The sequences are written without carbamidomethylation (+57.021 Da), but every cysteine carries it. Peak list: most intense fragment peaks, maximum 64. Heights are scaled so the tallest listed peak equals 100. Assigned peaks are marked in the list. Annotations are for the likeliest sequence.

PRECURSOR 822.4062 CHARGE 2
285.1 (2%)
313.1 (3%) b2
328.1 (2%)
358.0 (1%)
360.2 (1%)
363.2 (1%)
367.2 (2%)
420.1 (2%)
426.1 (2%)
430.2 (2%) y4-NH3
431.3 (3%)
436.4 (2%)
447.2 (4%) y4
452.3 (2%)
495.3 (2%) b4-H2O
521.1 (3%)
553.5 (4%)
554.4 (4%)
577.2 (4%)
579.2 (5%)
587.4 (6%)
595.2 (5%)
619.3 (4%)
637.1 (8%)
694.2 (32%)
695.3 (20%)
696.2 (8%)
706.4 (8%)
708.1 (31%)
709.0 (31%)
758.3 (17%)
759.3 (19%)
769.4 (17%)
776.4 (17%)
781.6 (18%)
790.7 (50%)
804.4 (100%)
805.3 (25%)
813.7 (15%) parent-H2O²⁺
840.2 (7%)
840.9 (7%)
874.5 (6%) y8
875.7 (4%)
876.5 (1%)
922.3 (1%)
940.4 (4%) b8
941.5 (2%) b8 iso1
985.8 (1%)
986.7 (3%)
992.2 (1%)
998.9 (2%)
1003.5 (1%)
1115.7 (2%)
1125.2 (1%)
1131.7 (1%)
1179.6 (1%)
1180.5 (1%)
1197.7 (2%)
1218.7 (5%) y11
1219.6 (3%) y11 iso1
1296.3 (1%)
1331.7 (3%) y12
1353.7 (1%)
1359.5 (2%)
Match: [Formyl]-HM[Oxidation]ISQEGIKETQAK
Probability correct: 35%

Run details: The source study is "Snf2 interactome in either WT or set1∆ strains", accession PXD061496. The sample was sourced from Saccharomyces cerevisiae. The study asks whether the histone H3K4 methyltransferase complex SET1C/COMPASS interacts with and methylates the SWI/SNF remodeler subunit Snf2 in vivo. GFP-tagged Snf2 was affinity-purified with GFP nanobodies from wild-type and set1 deletion yeast strains (three biological replicates each, plus untagged controls), and co-purifying proteins and modifications were identified by LC-MS/MS. Sample details: material: Snf2-GFP affinity purification; extract: GFP nanobody pull-down, in-gel trypsin digest. Protein digestion was performed with trypsin. Source instrument: Orbitrap Fusion. Fragments were measured at unit resolution, so match them within 0.5 m/z.